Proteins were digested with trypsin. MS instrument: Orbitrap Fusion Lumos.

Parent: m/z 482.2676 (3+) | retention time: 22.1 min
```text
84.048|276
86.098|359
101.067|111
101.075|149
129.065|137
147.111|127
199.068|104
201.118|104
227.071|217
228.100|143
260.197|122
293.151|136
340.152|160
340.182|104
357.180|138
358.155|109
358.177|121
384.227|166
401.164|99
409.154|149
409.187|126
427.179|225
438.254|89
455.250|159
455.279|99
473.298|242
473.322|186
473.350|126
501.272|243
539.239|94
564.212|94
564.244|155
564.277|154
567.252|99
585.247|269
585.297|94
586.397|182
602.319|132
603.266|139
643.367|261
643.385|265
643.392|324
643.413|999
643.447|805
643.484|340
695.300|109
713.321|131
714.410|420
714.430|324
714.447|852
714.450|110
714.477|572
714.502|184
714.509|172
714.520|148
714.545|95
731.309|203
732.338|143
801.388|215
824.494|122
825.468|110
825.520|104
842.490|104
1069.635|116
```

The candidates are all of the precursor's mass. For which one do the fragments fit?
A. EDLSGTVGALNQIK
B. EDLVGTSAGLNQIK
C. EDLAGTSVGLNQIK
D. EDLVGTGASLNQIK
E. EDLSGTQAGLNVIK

Option E.

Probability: 0.99
Annotation: y1 +K = 147.111 | y2 +I = 260.197 | y4 +NV = 473.298 | y5 +L = 586.397 | y6 +G = 643.413 | y7 +A = 714.450 | y8 +Q = 842.490 | b3 +EDL = 358.155 | b6 +SGT = 603.266 | b7 +Q = 731.309 | y8-NH3 = 825.468 | y11-H2O = 1069.635 | b2-H2O = 227.071 | b3-H2O = 340.152 | b4-H2O = 427.179 | b6-H2O = 585.247 | b7-H2O = 713.321 | internal-GLNV = 384.227 | imm(L/I) = 86.098 | imm(Q) = 101.067